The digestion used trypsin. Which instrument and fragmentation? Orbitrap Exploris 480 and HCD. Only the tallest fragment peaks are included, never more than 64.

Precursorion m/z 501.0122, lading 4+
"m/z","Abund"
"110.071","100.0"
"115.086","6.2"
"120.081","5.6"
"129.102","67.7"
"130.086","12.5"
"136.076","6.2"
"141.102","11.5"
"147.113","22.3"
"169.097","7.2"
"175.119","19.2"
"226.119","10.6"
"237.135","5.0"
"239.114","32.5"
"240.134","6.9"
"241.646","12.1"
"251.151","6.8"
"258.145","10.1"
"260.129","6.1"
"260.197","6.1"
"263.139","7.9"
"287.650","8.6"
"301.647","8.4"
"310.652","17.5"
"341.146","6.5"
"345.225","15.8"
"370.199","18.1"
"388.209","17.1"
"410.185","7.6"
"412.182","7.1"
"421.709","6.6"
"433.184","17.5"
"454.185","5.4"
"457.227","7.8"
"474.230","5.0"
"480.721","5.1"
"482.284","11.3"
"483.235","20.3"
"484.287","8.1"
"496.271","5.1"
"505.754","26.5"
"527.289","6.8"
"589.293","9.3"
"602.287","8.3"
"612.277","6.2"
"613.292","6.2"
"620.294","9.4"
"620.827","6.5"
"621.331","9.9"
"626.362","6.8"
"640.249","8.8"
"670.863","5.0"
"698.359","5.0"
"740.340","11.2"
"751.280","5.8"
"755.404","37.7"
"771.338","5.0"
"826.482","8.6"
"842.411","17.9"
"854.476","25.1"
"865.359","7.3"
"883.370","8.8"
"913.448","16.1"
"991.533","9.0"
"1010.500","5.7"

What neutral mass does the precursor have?
First m/z − 1.00728, then × 4: 2000.020 Da.

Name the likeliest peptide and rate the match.
VRGDVVEVHPAGSSEHAVR, secure

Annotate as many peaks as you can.
imm. H (110.071), b2-NH3^2 (120.081), int(PA-CO) (141.102), int(PA) (169.097), y1 (175.119), int(PAG) (226.119), int(VH) (237.135), y4^2 (241.646), y3 (345.225), y8^2 (421.709), y9^2 (457.227), y4 (482.284), b9^2 (496.271), y10^2 (505.754), b5 (527.289), b6 (626.362), y6 (698.359), b7 (755.404), a8 (826.482), y8 (842.411), b8 (854.476), y9 (913.448), b9 (991.533), y10 (1010.500)

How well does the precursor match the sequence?
The deviation from the calculated m/z of 501.0120 is +0.5 ppm.

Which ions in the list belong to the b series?
b5, b6, b7, b8 and b9.